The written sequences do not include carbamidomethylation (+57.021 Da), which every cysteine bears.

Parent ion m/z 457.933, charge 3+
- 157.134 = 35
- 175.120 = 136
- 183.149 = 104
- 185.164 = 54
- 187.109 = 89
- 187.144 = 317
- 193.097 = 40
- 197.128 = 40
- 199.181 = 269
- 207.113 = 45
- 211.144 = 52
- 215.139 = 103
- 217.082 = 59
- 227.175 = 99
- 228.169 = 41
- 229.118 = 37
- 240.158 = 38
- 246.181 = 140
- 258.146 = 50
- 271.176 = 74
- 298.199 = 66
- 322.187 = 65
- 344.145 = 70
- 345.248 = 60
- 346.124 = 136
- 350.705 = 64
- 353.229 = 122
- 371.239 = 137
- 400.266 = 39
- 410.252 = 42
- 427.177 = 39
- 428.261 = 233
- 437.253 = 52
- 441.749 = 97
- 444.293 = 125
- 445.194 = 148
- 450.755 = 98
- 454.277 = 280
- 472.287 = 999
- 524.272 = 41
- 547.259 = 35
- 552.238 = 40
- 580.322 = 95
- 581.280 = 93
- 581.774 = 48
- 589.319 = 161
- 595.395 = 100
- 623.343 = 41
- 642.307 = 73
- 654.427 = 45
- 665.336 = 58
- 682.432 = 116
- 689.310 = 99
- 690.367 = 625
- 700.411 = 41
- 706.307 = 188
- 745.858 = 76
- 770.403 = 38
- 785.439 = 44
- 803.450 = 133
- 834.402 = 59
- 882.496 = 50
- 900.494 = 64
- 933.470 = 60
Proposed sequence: RITTPLTDEVVK
Match confidence: 0.99
Elemental formula: C60H106N16O20
Share of listed intensity explained: 60%
Bonds covered: 7 of 11
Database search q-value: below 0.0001
Organism: Aquifex aeolicus
Neutral mass: 1370.777 Da
Residues whose order the peaks leave open: R1-T3, D8-E9, V11-K12
Annotation: 183.15: internal PL-CO, 187.14: internal IT-CO, 197.13: internal IT-H2O, 211.14: internal PL, 215.14: internal IT, 217.08: internal TD, 228.17: y2-H2O, 229.12: internal EV, 246.18: y2, 344.15: internal DEV, 345.25: y3, 346.12: internal TDE, 353.23: b3-H2O, 371.24: b3, 441.75: y8-H2O²⁺, 444.29: a4, 445.19: internal TDEV, 450.76: y8²⁺, 454.28: b4-H2O, 472.29: b4, 589.32: y5, 690.37: y6, 785.44: y7-H2O, 803.45: y7, 882.50: y8-H2O, 900.49: y8

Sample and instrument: The biological material was derived from Aquifex aeolicus. Experimental condition: strain: VF5; material: cells; medium: SME mineral medium with thiosulfate under H2/CO2; time: late exponential phase; extract: total protein extract (5% SDS), S-Trap digestion. Proteolysis was carried out with trypsin. Instrument used: Q Exactive. Fragmentation used: HCD.